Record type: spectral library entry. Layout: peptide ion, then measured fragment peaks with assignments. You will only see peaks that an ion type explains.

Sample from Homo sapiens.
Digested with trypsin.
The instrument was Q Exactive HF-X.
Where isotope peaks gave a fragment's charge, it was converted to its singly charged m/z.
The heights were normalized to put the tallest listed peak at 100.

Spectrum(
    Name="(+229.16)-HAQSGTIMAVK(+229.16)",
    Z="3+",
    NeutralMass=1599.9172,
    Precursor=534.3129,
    msms=[
    (104.053, 12, "immonium M"),
    (110.071, 6, "immonium H"),
    (230.170, 48, "intact tag"),
    (367.229, 24, "b1"),
    (376.276, 80, "y1"),
    (438.267, 24, "b2"),
    (475.345, 52, "y2"),
    (538.331, 15, "a3"),
    (546.382, 65, "y3"),
    (566.326, 49, "b3"),
    (635.347, 11, "b4-H2O"),
    (653.358, 20, "b4"),
    (677.423, 41, "y4"),
    (692.369, 20, "b5-H2O"),
    (710.379, 31, "b5"),
    (783.432, 18, "a6"),
    (793.416, 100, "b6-H2O"),
    (811.427, 45, "b6"),
    (924.511, 7, "b7")
]
)
Assignment confidence: 0.99

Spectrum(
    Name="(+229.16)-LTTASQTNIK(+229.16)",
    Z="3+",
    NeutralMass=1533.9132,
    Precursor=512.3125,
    msms=[
    (230.170, 100, "intact tag"),
    (315.259, 15, "a1"),
    (343.254, 41, "b1"),
    (376.275, 76, "y1"),
    (489.359, 22, "y2"),
    (527.339, 13, "b3-H2O"),
    (545.350, 28, "b3"),
    (603.404, 13, "y3"),
    (616.387, 28, "b4")
]
)
Assignment confidence: 0.99

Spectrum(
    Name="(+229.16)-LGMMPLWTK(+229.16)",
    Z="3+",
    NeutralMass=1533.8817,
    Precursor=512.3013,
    msms=[
    (104.053, 20, "immonium M"),
    (159.092, 87, "immonium W"),
    (230.170, 99, "intact tag"),
    (343.254, 16, "b1"),
    (376.275, 88, "y1"),
    (400.275, 32, "b2"),
    (477.323, 71, "y2"),
    (503.321, 23, "a3"),
    (531.316, 96, "b3"),
    (634.361, 22, "a4"),
    (662.357, 100, "b4"),
    (663.402, 44, "y3")
]
)
Assignment confidence: 0.99